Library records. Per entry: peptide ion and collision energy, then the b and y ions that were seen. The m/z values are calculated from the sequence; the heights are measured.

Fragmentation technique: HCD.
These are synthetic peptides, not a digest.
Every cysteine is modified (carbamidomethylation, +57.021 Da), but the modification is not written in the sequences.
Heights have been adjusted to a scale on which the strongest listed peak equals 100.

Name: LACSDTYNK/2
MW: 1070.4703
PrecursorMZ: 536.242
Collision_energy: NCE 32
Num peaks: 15
147.1128 9 y1
185.1284 49 b2
261.1557 27 y2
345.1591 12 b3
424.2191 17 y3
444.1818 36 y7++
479.7004 4 y8++
525.2667 26 y4
547.2181 1 b5
640.2937 22 y5
648.2657 1 b6
727.3257 62 y6
811.3291 1 b7
887.3564 100 y7
958.3935 57 y8

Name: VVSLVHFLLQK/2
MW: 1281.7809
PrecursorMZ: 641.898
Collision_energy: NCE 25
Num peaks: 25
147.1128 11 y1
199.1441 26 b2
275.1714 10 y2
286.1761 11 b3
388.2554 10 y3
393.2371 4 y6++
399.2602 20 b4
442.7713 6 y7++
498.3286 9 b5
499.3133 9 y8++
501.3395 7 y4
504.8157 1 b9++
542.8293 100 y9++
592.3635 24 y10++
635.3875 11 b6
648.4079 19 y5
782.4559 8 b7
785.4669 55 y6
884.5353 29 y7
895.5400 14 b8
997.6193 8 y8
1008.6241 16 b9
1084.6514 70 y9
1136.6826 15 b10
1183.7197 1 y10

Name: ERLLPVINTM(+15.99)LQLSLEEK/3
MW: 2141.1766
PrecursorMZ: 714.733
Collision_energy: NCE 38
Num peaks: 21
147.1128 25 y1
276.1554 27 y2
286.1510 8 b2
305.1896 15 b5++
399.2350 11 b3
405.1980 15 y3
468.2873 4 b8++
512.3191 66 b4
518.2820 15 y4
518.8111 3 b9++
605.3141 35 y5
609.3719 5 b5
708.4403 100 b6
718.3981 33 y6
767.4133 3 y13++
821.5244 42 b7
846.4567 13 y7
935.5673 24 b8
959.5408 19 y8
1036.6150 4 b9
1106.5762 4 y9

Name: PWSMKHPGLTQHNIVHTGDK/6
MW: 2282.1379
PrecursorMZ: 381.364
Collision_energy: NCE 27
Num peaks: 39
147.1128 49 y1
210.6081 12 y4++
256.4601 25 b6+++
262.1397 20 y2
279.1375 17 y5++
284.1393 62 b2
295.1592 8 y8+++
307.8182 8 b8+++
319.1612 73 y3
328.6718 18 y6++
340.8456 11 y9+++
371.1714 40 b3
379.1954 18 b10+++
384.1865 70 b6++
385.2138 14 y7++
420.2089 100 y4
442.2352 14 y8++
454.9090 6 y12+++
461.2236 27 b8++
467.5679 20 b12+++
473.9161 18 y13+++
505.5822 48 b13+++
506.2671 43 y14+++
510.7647 44 y9++
517.7656 16 b9++
543.2769 19 b14+++
557.2678 50 y5
568.2895 11 b10++
625.3178 20 y11++
630.3068 18 b5
632.3188 10 b11++
638.3318 27 y17+++
656.3362 46 y6
700.8483 7 b12++
710.3706 7 y13++
758.8970 8 y14++
767.3657 9 b6
769.4203 10 y7
883.4632 9 y8

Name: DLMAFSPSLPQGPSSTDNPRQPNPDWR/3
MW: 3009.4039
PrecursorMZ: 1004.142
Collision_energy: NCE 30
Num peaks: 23
175.1190 9 y1
229.1183 45 b2
344.1641 4 y5++
360.1588 52 b3
361.1983 100 y2
431.1959 40 b4
573.2780 6 y4
578.2643 9 b5
583.2967 4 y9++
640.3182 7 y10++
665.2963 14 b6
784.3737 7 y6
883.9139 6 y15++
912.4246 15 y16++
912.4323 15 y7
962.4652 4 b9
1024.9802 86 y18++
1125.0383 12 y20++
1173.5647 78 y21++
1217.0807 50 y22++
1279.6290 11 y10
1290.6150 18 y23++
1326.1335 8 y24++

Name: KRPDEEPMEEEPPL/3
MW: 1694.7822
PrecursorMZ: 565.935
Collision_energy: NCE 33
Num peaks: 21
132.1019 8 y1
229.1547 100 y2
285.2033 6 b2
313.6665 1 b5++
326.2074 86 y3
378.1878 3 b6++
382.2561 1 b3
426.7141 12 b7++
455.2500 1 y4
492.2344 12 b8++
497.2831 6 b4
556.7557 22 b9++
621.2770 29 b10++
626.3256 4 b5
685.7983 40 b11++
734.3246 8 b12++
755.3682 16 b6
852.4210 2 b7
983.4615 6 b8
1112.5040 5 b9
1241.5466 1 b10

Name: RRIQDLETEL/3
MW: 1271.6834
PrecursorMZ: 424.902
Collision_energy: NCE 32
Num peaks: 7
132.1019 53 y1
157.1084 3 b2++
335.1932 100 b5++
391.7352 25 b6++
456.2565 71 b7++
506.7803 26 b8++
571.3016 27 b9++

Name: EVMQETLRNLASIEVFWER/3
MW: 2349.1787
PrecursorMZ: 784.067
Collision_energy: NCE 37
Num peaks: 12
175.1190 100 y1
229.1183 39 b2
637.3093 26 y4
736.3777 28 y5
865.4203 39 y6
867.4703 25 y14++
931.9916 22 y15++
978.5043 26 y7
1061.5411 40 y17++
1065.5364 26 y8
1101.5358 23 b9
1136.5735 29 y9

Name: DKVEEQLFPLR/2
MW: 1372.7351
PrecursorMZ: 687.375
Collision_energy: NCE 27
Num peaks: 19
175.1190 27 y1
244.1292 60 b2
288.2030 6 y2
343.1976 57 b3
385.2558 94 y3
472.2402 26 b4
532.3242 63 y4
565.8138 3 y9++
601.2828 20 b5
629.8613 36 y10++
645.4083 43 y5
729.3414 9 b6
773.4669 45 y6
842.4254 21 b7
902.5094 48 y7
989.4938 28 b8
1031.5520 100 y8
1130.6205 71 y9
1199.6306 5 b10

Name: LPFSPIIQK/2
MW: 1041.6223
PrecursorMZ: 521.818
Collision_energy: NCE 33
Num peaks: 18
147.1128 13 y1
211.1441 27 b2
275.1714 19 y2
299.6998 7 y5++
343.2158 1 y6++
358.2125 4 b3
388.2554 22 y3
445.2445 13 b4
465.2764 100 y8++
501.3395 4 y4
542.2973 17 b5
598.3923 60 y5
655.3813 19 b6
685.4243 84 y6
768.4655 3 b7
832.4927 74 y7
896.5240 1 b8
929.5455 25 y8

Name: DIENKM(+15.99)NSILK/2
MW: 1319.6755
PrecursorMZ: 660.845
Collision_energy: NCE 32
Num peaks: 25
147.1128 100 y1
229.1183 85 b2
260.1969 94 y2
358.1609 27 b3
373.2809 11 y3
425.2468 8 y7++
431.1922 4 b7++
460.3130 13 y4
472.2038 8 b4
474.7082 22 b8++
482.2682 39 y8++
531.2502 2 b9++
546.7896 41 y9++
574.3559 23 y5
600.2988 9 b5
603.3315 27 y10++
721.3913 37 y6
747.3342 7 b6
849.4863 21 y7
861.3771 7 b7
948.4091 14 b8
963.5292 30 y8
1061.4932 11 b9
1092.5718 33 y9
1174.5773 4 b10

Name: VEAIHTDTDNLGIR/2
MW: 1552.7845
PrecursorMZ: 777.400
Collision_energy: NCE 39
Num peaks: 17
175.1190 26 y1
229.1183 100 b2
288.2030 2 y2
300.1554 57 b3
345.2245 6 y3
458.3085 6 y4
550.2984 3 b5
571.2834 12 y10++
572.3515 47 y5
687.3784 6 y6
788.4261 39 y7
903.4531 31 y8
1004.5007 58 y9
1096.4906 2 b10
1141.5596 30 y10
1254.6437 3 y11
1325.6808 3 y12

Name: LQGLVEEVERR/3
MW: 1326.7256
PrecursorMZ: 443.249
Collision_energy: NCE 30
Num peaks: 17
166.1137 1 y2++
175.1190 9 y1
242.1499 8 b2
280.1692 4 y4++
299.1714 2 b3
331.2201 7 y2
344.6905 4 y5++
409.2118 6 y6++
458.7460 10 y7++
511.3239 8 b5
515.2880 5 y8++
543.7988 100 y9++
559.3311 1 y4
607.8280 32 y10++
688.3737 1 y5
817.4163 2 y6
916.4847 1 y7